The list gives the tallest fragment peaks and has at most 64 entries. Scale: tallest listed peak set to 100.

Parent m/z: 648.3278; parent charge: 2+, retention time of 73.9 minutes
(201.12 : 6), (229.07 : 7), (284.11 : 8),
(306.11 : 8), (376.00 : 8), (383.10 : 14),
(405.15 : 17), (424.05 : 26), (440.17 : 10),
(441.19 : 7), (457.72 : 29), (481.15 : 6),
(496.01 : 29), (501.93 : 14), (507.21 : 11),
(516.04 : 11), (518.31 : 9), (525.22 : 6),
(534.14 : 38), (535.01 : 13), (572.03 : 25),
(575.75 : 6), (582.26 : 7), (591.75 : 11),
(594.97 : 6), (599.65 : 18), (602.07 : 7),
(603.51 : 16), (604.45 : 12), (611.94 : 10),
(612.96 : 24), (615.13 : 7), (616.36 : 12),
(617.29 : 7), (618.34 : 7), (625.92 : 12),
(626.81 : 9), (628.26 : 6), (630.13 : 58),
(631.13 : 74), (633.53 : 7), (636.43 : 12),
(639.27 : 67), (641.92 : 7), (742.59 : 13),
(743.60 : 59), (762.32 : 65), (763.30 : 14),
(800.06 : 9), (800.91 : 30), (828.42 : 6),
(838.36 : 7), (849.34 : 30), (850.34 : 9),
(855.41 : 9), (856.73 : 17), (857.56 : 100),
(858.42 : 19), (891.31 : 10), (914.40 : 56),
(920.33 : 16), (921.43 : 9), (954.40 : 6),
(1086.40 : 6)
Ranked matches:
1. IDM[+15.9949]ASPFIVMR (prob. 99%)
Elemental formula: C57H94N14O16S2
Explained intensity: 36%
Taxon: Escherichia coli
Observed mass: 1294.641 Da
Order not fixed by the main ion series: M10-R11
Peak assignments:
- y2, 306.11
- y3, 405.15
- y4, 518.31
- y6, 762.32
- y7, 849.34
- y8, 920.33
- y10++, 591.75
- b2, 229.07
- b3, 376.00
- b5, 534.14
- b6, 631.13
- b8, 891.31
- y9-H2O++, 525.22
- b5-H2O, 516.04
- a2, 201.12
- precursor-H2O++, 639.27
- b5 isotope, 535.01
- y6 isotope, 763.30
- y7 isotope, 850.34
- y8 isotope, 921.43

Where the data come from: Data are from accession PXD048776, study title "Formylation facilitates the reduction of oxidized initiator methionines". The analysed material came from Escherichia coli. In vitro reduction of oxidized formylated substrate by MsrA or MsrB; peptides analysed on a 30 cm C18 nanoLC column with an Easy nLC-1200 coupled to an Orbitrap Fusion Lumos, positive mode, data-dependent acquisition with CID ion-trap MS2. The sample: method: C18 nanoLC, Orbitrap Fusion Lumos, positive mode, DDA CID. Protease for the digest: trypsin. Tandem mass spectra were obtained by CID. Expect fragment mass errors of up to 0.5 m/z.